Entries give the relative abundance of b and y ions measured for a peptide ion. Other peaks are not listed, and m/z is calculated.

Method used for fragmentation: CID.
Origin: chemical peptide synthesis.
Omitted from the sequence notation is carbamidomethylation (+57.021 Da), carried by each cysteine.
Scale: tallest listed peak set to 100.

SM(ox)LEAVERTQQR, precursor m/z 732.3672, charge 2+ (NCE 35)
235.075 3 b2
303.178 7 y2
348.159 3 b3
409.217 2 y6^2
431.236 12 y3
458.752 10 y7^2
466.729 4 b8^2
477.201 5 b4
494.270 100 y8^2
517.253 2 b9^2
532.284 34 y4
548.238 6 b5
558.791 3 y9^2
581.282 2 b10^2
615.333 15 y10^2
645.311 5 b11^2
647.307 6 b6
688.385 71 y5
776.349 13 b7
817.427 3 y6
932.451 8 b8
987.533 3 y8
1033.498 7 b9
1161.557 15 b10
1289.615 26 b11

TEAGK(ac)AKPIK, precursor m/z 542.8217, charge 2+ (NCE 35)
231.098 20 b2
260.197 2 y2
302.135 6 b3
357.250 30 y3
359.156 1 b4
363.747 2 y6^2
392.258 4 y7^2
427.777 100 y8^2
469.769 2 b9^2
485.345 12 y4
492.298 10 y9^2
529.262 5 b5
556.382 17 y5
600.299 8 b6
726.487 7 y6
728.394 9 b7
783.509 25 y7
825.446 1 b8
854.546 49 y8
938.531 22 b9

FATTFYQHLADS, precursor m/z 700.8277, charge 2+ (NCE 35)
219.113 3 b2
221.077 6 y2
292.114 2 y3
320.160 5 b3
405.198 2 y4
421.208 3 b4
490.727 2 y8^2
498.732 3 b8^2
541.251 6 y9^2
542.257 18 y5
555.274 11 b9^2
568.277 14 b5
590.793 24 b10^2
591.775 17 y10^2
627.293 3 y11^2
648.306 100 b11^2
670.315 15 y6
731.340 4 b6
833.379 41 y7
859.398 4 b7
980.447 21 y8
996.457 5 b8
1081.495 16 y9
1109.542 9 b9
1180.579 35 b10
1182.543 17 y10

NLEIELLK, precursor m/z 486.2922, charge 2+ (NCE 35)
147.113 1 y1
228.134 33 b2
260.197 2 y2
357.177 11 b3
373.281 2 y3
429.271 6 y7^2
470.261 5 b4
502.324 6 y4
615.408 29 y5
744.450 100 y6
825.472 3 b7
857.534 1 y7

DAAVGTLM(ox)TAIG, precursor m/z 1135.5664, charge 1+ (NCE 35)
628.330 2 b7
775.365 5 b8
779.397 3 y8
876.413 7 b9
878.465 7 y9
947.450 46 b10
949.502 5 y10
1060.534 100 b11

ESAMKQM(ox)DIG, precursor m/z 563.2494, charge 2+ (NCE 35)
189.123 3 y2
217.082 2 b2
288.119 3 b3
304.150 4 y3
411.678 1 b7^2
419.159 6 b4
451.186 7 y4
455.212 5 y8^2
469.191 15 b8^2
498.728 2 y9^2
525.733 100 b9^2
547.254 7 b5
579.244 4 y5
675.313 2 b6
707.339 18 y6
822.348 3 b7
838.380 4 y7
909.417 5 y8
937.375 10 b8

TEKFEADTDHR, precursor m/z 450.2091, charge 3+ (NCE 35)
156.593 13 y2^2
175.119 10 y1
214.106 3 y3^2
231.098 25 b2
264.630 45 y4^2
312.178 73 y2
318.155 3 b5^2
322.143 13 y5^2
353.674 8 b6^2
357.662 29 y6^2
359.193 4 b3
411.187 19 b7^2
422.183 4 y7^2
427.205 22 y3
461.711 4 b8^2
495.717 27 y8^2
506.261 4 b4
519.225 7 b9^2
528.253 29 y4
559.765 100 y9^2
587.754 6 b10^2
624.286 12 y10^2
635.304 18 b5
643.279 19 y5
706.341 8 b6
714.317 11 y6
821.368 18 b7
843.359 2 y7
990.428 3 y8
1037.442 4 b9

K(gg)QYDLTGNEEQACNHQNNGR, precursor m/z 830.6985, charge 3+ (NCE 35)
346.183 2 y3
363.176 3 y6^2
371.204 7 b2
460.226 4 y4
500.212 2 y8^2
517.749 1 b8^2
534.267 8 b3
535.731 6 y9^2
582.270 2 b9^2
588.285 7 y5
599.760 4 y10^2
646.791 2 b10^2
649.294 6 b4
664.281 5 y11^2
725.344 5 y6
728.803 2 y12^2
746.339 2 b12^2
762.378 8 b5
785.824 4 y13^2
814.335 20 y14^2
839.387 3 y7
863.426 5 b6
864.859 32 y15^2
920.447 1 b7
921.401 14 y16^2
951.905 2 b15^2
978.914 14 y17^2
999.417 6 y8
1015.935 4 b16^2
1034.490 2 b8
1060.446 100 y18^2
1070.454 4 y9
1072.956 1 b17^2
1124.475 3 y19^2
1129.978 4 b18^2
1163.533 1 b9
1198.513 2 y10
1292.575 2 b10

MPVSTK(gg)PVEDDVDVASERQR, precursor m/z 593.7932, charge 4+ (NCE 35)
196.779 2 y4^3
229.101 1 b2
328.169 9 b3
373.699 2 y6^2
379.697 3 b6^2
415.201 2 b4
423.233 16 y7^2
428.223 2 b7^2
459.279 1 y3
473.555 1 y12^3
477.758 14 b8^2
480.746 7 y8^2
516.249 3 b5
530.281 9 y9^2
538.929 65 y14^3
542.279 7 b9^2
588.321 5 y4
619.641 11 y15^3
645.308 34 y11^2
653.324 9 y16^3
657.306 3 b11^2
682.335 31 y17^3
706.840 2 b12^2
709.829 45 y12^2
715.357 11 y18^3
733.351 2 b19^3
747.708 100 y19^3
758.387 11 b6
759.363 18 y13^2
764.353 2 b13^2
807.890 46 y14^2
928.958 2 y15^2
1022.998 3 y17^2

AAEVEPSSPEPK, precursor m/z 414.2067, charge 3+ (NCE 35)
143.081 100 b2
244.166 42 y2
272.124 19 b3
371.193 29 b4
470.261 26 y4
485.248 13 y9^2
500.235 16 b5
549.769 48 y10^2
557.293 3 y5
585.288 6 y11^2
741.378 6 y7

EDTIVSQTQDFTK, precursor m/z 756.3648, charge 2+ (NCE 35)
248.160 3 y2
346.124 4 b3
395.229 10 y3
459.209 9 b4
510.256 11 y4
558.277 20 b5
583.806 2 y10^2
634.330 4 y11^2
638.314 10 y5
645.309 3 b6
739.362 22 y6
773.368 3 b7
867.421 12 y7
874.415 3 b8
954.453 100 y8
1002.474 5 b9
1053.521 45 y9
1117.501 4 b10
1166.605 4 y10
1264.569 3 b11
1267.653 2 y11
1365.617 2 b12

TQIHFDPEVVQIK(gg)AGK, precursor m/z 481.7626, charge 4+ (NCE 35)
147.113 2 y1
204.134 8 y2
230.114 14 b2
240.632 1 b4^2
259.158 4 y4^2
275.171 31 y3
286.512 2 y7^3
314.166 5 b5^2
315.700 10 y5^2
343.198 2 b3
362.549 2 y9^3
371.680 31 b6^2
379.730 13 y6^2
394.900 11 y10^3
420.206 4 b7^2
429.264 10 y7^2
433.242 1 y11^3
484.727 3 b8^2
517.309 58 y4
527.951 7 y13^3
534.261 94 b9^2
543.319 1 y9^2
550.626 11 b13^3
565.646 100 y14^3
574.305 5 b14^3
583.796 39 b10^2
591.846 24 y10^2
593.313 3 b15^3
608.332 6 y15^3
627.325 2 b5
630.393 59 y5
647.825 39 b11^2
649.359 11 y11^2
704.367 9 b12^2
722.893 4 y12^2
742.352 12 b6
758.452 24 y6
839.405 2 b7
857.520 2 y7
968.447 14 b8
1067.516 13 b9
1166.584 2 b10